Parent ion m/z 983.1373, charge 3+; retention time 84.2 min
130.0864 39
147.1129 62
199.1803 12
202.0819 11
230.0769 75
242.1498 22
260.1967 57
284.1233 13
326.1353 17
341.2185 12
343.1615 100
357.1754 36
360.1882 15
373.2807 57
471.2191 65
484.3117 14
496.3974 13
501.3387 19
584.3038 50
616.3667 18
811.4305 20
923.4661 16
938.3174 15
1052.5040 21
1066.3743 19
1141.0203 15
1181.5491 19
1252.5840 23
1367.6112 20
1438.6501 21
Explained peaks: 147.1129 y1+; 260.1967 y2+; 373.2807 y3+; 501.3387 y4+; 616.3667 y5+; 923.4661 y7+; 1052.5040 y8+; 1181.5491 y9+; 1252.5840 y10+; 1367.6112 y11+; 1438.6501 y12+; 230.0769 b2+; 343.1615 b3+; 471.2191 b4+; 584.3038 b5+; 811.4305 b7+; 130.0864 y1-NH3+; 484.3117 y4-NH3+; 326.1353 b3-NH3+; 202.0819 a2+; 242.1498 internal LQ; 341.2185 internal LQV; 357.1754 internal DLQ
Ranking: {"NDLQLQVQAEAEGLADAEERC(+47.98)DQLIK": "85%"}
Elemental formula: C120H199N35O49S
Calculated monoisotopic mass: 2946.3877 Da
Intensity explained: 88%
Bonds covered: 16 of 25
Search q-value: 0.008
Residues the ladder does not order: N1-D2, Q6-V7, Q8-L14, R20-C21

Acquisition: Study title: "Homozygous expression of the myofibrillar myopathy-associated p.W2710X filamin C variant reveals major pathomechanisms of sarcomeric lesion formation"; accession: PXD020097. The specimen is from Mus musculus. Conditions of this sample: material: soleus muscle fiber sarcoplasm, laser-microdissected; extract: tryptic digest. The proteins underwent trypsin digestion. The instrument used was Q Exactive.